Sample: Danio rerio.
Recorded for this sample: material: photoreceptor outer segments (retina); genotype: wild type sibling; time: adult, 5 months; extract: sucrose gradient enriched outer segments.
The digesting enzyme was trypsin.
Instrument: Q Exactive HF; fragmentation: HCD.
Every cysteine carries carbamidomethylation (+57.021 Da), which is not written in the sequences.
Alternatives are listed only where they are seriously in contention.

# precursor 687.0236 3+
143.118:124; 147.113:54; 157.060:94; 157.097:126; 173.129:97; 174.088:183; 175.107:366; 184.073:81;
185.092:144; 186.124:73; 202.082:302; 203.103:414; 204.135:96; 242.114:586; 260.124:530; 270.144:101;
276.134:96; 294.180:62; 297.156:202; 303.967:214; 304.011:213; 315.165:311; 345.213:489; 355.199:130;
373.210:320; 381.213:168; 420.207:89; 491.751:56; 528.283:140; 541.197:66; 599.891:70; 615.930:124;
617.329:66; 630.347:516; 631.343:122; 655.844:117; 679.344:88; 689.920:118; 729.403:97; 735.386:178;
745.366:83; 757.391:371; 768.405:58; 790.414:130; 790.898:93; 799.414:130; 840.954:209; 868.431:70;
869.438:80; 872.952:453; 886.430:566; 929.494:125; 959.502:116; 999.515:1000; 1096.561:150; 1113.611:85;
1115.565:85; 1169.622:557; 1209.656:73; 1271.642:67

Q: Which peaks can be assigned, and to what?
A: 630.35 -> y_6+; 872.95 -> y_15++; 315.17 -> b_3+; 202.08 -> b_2+; 840.95 -> y_15-CH4SO++; 297.16 -> b_3-H2O+; 174.09 -> a_2+; 735.39 -> y_13++; 1096.56 -> y_10+; 790.41 -> y_14-H2O++; 799.41 -> y_14++; 929.49 -> y_16++; 959.50 -> y_9+; 204.14 -> y_2+; 790.90 -> y_14-NH3++; 420.21 -> y_4+; 745.37 -> y_7+; 184.07 -> b_2-H2O+; 1209.66 -> y_11+; 186.12 -> y_2-H2O+; 147.11 -> y_1+

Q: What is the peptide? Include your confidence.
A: NSIFQLM(+15.99)IHTLDPLSEGK (near certain)
Likely interfering peptide: TTGIIETQFSFK, charge 2, m/z 686.36; its peaks: 203.10 -> b_2+; 260.12 -> b_3+; 294.18 -> y_2+; 373.21 -> b_4+; 381.21 -> y_3+; 528.28 -> y_4+; 757.39 -> y_6+; 886.43 -> y_7+; 999.52 -> y_8+; 1169.62 -> y_10+